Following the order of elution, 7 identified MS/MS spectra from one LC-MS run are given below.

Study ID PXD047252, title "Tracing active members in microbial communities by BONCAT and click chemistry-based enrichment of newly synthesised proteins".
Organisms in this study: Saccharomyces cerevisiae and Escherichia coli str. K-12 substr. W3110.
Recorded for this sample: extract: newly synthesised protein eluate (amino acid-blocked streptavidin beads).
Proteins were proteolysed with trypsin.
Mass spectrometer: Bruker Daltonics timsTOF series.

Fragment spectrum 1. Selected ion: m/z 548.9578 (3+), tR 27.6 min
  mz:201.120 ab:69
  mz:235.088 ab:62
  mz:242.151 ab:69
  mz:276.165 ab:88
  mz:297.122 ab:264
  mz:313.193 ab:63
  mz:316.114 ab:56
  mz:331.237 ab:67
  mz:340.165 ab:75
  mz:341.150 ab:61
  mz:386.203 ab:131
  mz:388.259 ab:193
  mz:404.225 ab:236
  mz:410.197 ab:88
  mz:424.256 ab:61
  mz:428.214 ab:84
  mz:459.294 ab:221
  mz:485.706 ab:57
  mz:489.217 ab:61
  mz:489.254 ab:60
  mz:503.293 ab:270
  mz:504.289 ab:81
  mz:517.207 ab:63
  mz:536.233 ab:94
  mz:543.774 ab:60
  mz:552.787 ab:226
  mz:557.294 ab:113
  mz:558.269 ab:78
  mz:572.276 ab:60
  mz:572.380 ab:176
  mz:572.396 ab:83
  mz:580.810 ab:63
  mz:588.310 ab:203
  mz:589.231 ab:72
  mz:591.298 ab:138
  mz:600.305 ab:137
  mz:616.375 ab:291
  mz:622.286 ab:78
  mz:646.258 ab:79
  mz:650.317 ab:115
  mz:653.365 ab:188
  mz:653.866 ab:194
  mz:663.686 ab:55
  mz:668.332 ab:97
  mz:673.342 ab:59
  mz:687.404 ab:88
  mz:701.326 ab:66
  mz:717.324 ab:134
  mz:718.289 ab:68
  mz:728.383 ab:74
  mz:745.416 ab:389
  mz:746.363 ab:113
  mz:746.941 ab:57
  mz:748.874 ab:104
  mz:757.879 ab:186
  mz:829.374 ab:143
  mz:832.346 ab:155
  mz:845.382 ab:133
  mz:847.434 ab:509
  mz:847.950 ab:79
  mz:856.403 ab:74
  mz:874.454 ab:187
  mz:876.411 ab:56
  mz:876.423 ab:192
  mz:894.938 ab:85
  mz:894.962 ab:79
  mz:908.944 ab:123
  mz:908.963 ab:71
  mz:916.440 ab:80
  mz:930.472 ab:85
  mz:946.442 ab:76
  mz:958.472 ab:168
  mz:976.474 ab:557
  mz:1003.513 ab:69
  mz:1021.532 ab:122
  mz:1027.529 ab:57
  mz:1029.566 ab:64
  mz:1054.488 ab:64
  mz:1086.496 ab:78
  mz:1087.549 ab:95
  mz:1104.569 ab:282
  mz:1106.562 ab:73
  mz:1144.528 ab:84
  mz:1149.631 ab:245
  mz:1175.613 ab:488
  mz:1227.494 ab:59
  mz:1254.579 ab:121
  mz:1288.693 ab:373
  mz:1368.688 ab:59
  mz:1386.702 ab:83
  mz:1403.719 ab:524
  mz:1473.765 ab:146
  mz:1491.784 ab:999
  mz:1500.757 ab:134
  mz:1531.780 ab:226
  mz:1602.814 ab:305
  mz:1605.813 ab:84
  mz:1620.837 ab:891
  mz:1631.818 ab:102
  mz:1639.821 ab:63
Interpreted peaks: y3 = 331.24 | y4 = 388.26 | y5 = 459.29 | y6 = 572.38 | y7 = 687.40 | y8 = 847.43 | y9 = 976.47 | y10 = 1104.57 | y10 2+ = 552.79 | y11 = 1175.61 | y11 2+ = 588.31 | y12 = 1288.69 | y13 = 1403.72 | y14 = 1531.78 | b2 = 242.15 | b8 = 958.47 | y10-NH3 = 1087.55 | y10-H2O 2+ = 543.77 | y13-NH3 = 1386.70 | y14-NH3 2+ = 757.88 | a8 = 930.47 | QDLA internal = 428.21 | AKEC[Carbamidomethyl] internal = 489.22
First choice: LQDLAKEC[Carbamidomethyl]DLAGAIK (confidence 0.99)

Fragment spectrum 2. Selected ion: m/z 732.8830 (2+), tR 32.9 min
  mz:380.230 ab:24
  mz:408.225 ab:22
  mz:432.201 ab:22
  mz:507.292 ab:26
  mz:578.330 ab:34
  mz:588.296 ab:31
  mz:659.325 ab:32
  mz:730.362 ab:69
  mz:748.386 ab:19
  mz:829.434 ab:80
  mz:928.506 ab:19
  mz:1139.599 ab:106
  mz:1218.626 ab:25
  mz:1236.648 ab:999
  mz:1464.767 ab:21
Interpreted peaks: y3 = 432.20 | y5 = 588.30 | y6 = 659.33 | y7 = 730.36 | y8 = 829.43 | y9 = 928.51 | y11 = 1139.60 | y12 = 1236.65 | prec = 1464.77 | PPNV internal = 408.23 | PPNVV internal = 507.29 | PPNVVA internal = 578.33
First choice: DIPPNVVAAGVPC[Carbamidomethyl]R (confidence 0.99)

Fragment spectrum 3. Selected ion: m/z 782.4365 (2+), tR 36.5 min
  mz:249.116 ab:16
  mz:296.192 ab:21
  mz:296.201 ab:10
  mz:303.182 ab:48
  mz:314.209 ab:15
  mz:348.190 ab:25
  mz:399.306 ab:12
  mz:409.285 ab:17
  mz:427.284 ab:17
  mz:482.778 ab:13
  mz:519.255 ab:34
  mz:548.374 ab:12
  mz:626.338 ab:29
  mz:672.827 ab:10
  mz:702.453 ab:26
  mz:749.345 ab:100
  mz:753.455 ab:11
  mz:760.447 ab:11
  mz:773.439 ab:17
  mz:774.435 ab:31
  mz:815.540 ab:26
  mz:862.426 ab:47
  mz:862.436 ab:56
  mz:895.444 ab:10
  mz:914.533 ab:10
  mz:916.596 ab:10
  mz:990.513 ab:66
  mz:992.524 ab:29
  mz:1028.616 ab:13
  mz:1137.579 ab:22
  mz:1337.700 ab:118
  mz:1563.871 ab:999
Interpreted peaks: y2 = 303.18 | y4 = 519.26 | y6 = 749.35 | y7 = 862.43 | y8 = 990.51 | y9 = 1137.58 | y11 = 1337.70 | b3 = 314.21 | b4 = 427.28 | b6 = 702.45 | b7 = 815.54 | b8 = 916.60 | b3-H2O = 296.20 | b4-H2O = 409.29 | b9-NH3 = 1028.62 | prec-H2O 2+ = 773.44 | prec = 1563.87 | SLF internal = 348.19
First choice: LLSLFKLTETDQR (confidence 0.99)

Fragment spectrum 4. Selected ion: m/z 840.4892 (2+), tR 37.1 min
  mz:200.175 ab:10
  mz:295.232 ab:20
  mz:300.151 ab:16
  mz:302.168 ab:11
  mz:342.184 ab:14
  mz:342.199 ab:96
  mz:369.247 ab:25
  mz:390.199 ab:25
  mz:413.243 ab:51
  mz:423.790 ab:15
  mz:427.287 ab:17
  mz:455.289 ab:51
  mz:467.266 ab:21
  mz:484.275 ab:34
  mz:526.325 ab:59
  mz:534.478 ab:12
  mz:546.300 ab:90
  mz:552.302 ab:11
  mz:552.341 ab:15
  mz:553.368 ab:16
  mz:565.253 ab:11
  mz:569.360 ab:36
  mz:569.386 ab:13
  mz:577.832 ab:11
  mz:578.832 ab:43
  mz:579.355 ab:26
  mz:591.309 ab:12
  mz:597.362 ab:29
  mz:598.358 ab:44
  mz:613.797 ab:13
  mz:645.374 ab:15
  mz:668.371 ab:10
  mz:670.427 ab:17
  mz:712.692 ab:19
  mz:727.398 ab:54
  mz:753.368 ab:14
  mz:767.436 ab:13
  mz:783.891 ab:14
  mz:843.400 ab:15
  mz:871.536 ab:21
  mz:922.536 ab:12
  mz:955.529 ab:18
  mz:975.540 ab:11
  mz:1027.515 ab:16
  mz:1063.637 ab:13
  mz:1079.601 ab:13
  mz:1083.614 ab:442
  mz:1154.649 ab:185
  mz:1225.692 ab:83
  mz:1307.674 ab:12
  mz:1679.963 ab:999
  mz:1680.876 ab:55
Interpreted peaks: y3 = 390.20 | y4 = 546.30 | y5 = 645.37 | y7 = 871.54 | y9 = 1083.61 | y10 = 1154.65 | y10 2+ = 577.83 | y11 = 1225.69 | y13 2+ = 727.40 | b3 = 342.20 | b4 = 455.29 | b5 = 526.33 | b6 = 597.36 | b9 = 922.54 | b14 2+ = 767.44 | b6-H2O = 579.36 | prec = 1679.96 | LDLA internal = 413.24
First choice: LLDLAAPDIIVRNEK (confidence 0.99)

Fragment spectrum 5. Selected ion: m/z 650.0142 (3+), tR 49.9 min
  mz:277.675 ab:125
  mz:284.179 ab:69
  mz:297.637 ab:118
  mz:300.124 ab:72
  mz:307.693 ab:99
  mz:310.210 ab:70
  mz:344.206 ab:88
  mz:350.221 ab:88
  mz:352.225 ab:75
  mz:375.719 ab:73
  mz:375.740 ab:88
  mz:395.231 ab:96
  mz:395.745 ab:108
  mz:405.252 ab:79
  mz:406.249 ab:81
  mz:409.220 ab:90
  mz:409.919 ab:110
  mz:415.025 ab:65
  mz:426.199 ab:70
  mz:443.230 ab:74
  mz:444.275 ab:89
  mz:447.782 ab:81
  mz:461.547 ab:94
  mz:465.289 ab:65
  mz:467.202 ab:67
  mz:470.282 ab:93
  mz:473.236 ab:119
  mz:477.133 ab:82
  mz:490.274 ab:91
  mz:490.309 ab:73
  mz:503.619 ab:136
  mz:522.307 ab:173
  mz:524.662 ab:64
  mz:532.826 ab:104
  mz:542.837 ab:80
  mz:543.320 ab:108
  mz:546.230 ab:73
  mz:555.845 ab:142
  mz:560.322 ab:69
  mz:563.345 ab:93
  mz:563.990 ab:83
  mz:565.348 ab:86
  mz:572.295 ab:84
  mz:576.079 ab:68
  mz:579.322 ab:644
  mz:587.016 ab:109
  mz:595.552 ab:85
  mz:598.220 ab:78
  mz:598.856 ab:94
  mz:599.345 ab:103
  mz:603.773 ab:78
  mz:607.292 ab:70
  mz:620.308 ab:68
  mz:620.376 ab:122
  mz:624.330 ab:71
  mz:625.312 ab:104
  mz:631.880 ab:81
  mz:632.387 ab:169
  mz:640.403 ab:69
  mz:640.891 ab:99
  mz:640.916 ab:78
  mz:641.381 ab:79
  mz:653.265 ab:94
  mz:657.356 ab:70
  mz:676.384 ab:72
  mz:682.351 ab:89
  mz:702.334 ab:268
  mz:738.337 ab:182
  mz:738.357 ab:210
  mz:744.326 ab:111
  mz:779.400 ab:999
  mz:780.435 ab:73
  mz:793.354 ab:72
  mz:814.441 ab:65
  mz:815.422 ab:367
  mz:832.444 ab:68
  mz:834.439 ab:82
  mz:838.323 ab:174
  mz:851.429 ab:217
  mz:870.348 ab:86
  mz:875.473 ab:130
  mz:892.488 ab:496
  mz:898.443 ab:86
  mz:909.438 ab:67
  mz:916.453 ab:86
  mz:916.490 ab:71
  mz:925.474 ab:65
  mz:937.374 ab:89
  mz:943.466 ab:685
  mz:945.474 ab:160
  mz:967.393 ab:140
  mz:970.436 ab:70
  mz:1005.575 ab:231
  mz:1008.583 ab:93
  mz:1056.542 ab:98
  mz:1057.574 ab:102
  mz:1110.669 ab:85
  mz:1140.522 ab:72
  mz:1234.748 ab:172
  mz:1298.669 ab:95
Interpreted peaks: y3 = 409.22 | y4 = 522.31 | y5 = 579.32 | y7 = 779.40 | y8 = 892.49 | y9 = 1005.58 | b6 = 702.33 | b7 = 815.42 | b8 = 943.47 | b9 = 1056.54 | b11 = 1298.67 | y8-NH3 = 875.47 | b8-H2O = 925.47
First choice: KDLSEELQILEAGLFSR (confidence 0.99)

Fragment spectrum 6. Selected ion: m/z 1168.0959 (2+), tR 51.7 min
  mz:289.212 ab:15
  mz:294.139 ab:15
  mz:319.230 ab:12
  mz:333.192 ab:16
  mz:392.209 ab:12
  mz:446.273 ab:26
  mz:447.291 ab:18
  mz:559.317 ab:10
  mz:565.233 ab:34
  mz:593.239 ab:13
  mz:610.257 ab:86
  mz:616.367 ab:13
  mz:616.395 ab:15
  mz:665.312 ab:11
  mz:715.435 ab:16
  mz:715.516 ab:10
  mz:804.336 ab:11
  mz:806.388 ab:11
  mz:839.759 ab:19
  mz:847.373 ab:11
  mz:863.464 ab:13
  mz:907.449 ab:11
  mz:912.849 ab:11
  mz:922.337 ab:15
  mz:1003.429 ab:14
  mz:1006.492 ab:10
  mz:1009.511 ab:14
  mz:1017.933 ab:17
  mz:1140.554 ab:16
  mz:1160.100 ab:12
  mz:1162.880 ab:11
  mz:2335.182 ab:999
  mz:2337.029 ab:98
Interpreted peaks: y3 = 333.19 | y4 = 446.27 | y6 = 616.37 | y7 = 715.44 | y16 2+ = 863.46 | b6 = 610.26 | b8 = 806.39 | b10 = 1006.49 | b6-NH3 = 593.24 | prec = 2335.18
First choice: NGFAGYPVVTEENELVGIITGR (confidence 0.90)

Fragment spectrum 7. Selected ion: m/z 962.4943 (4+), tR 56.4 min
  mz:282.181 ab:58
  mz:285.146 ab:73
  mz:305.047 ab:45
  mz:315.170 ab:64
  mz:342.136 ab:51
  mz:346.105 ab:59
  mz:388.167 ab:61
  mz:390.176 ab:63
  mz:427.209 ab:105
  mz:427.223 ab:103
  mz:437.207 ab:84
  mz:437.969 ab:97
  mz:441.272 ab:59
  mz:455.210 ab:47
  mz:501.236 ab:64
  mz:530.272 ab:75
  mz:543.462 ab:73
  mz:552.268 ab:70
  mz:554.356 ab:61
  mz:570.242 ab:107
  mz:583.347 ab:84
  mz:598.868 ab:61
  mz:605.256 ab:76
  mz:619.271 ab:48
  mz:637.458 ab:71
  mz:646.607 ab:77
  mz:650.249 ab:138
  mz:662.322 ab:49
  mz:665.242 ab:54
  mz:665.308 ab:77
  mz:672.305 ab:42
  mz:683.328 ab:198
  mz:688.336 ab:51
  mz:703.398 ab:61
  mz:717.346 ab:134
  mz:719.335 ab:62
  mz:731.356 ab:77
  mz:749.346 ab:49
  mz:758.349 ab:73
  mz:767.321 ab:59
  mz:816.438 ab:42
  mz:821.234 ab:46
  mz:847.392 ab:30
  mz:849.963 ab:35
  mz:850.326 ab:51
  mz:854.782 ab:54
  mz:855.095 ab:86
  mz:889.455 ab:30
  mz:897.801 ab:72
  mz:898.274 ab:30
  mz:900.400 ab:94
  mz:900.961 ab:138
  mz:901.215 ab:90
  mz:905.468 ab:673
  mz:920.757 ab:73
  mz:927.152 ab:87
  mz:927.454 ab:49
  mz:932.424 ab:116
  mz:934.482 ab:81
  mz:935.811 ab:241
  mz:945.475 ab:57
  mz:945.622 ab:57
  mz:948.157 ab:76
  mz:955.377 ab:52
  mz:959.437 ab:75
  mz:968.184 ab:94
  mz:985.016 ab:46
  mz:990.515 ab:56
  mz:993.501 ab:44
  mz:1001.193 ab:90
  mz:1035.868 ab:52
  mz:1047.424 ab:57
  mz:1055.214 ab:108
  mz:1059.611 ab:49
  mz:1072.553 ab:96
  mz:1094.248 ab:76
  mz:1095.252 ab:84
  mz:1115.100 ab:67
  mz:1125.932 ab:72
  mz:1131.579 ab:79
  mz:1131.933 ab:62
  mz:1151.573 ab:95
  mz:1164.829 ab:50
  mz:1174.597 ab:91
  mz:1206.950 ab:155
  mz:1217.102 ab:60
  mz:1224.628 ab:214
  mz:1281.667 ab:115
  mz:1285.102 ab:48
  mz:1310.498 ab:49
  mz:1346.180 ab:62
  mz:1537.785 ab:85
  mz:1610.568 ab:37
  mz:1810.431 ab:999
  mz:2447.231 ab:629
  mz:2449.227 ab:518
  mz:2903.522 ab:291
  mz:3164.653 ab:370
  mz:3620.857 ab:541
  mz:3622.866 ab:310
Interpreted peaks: y9 = 993.50 | y17 2+ = 990.52 | y22 2+ = 1224.63 | y26 3+ = 968.18 | y27 3+ = 1001.19 | y28 = 3164.65 | y30 3+ = 1131.58 | y31 3+ = 1174.60 | y32 3+ = 1206.95 | y32 4+ = 905.47 | b4 = 455.21 | b5 = 570.24 | b6 = 683.33 | b8 = 945.48 | y13-NH3 2+ = 731.36 | b4-H2O = 437.21 | b6-H2O = 665.31 | b8-H2O = 927.45
First choice: DLPEDIYVVIEIPANADPIKYEIDKESGALFVDR (confidence 0.90)